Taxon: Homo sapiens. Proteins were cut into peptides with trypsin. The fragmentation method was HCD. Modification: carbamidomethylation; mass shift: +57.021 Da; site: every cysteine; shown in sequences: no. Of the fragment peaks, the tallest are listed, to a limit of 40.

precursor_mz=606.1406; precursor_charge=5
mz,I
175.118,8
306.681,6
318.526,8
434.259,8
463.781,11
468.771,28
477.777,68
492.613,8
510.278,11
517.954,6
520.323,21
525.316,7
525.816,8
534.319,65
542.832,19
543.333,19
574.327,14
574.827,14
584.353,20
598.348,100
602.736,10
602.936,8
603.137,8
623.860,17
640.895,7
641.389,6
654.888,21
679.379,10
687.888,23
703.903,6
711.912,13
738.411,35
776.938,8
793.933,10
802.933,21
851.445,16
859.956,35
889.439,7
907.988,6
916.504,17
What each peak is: 175.118 -> y1, 510.278 -> y7^2, 574.327 -> y8^2, 623.860 -> y9^2, 687.888 -> y10^2, 738.411 -> y11^2, 492.613 -> y11^3, 802.933 -> y12^2, 859.956 -> y13^2, 916.504 -> y14^2, 306.681 -> b5^2, 434.259 -> b8^2, 477.777 -> b9^2, 534.319 -> b10^2, 598.348 -> b11^2, 654.888 -> b12^2, 711.912 -> b13^2, 517.954 -> b14^3, 889.439 -> y6-NH3, 679.379 -> y10-NH3^2, 793.933 -> y12-H2O^2, 851.445 -> y13-NH3^2, 907.988 -> y14-NH3^2, 468.771 -> b9-H2O^2, 525.316 -> b10-H2O^2, 602.736 -> parent-NH3^5, 525.816 -> b10-H2O^2 13C, 574.827 -> y8^2 13C, 602.936 -> parent-NH3^5 13C, 603.137 -> parent-NH3^5 13C2
Rank 1: ARRVEIAASLQLNETQVKIWFQNRR
Certainty: 0.99
Other contenders: none close
Molecular formula: C133H220N44O37 | Theoretical neutral mass: 3025.6686 Da | Order not shown by the fragments: A1-E5, I6-A8, I19-R24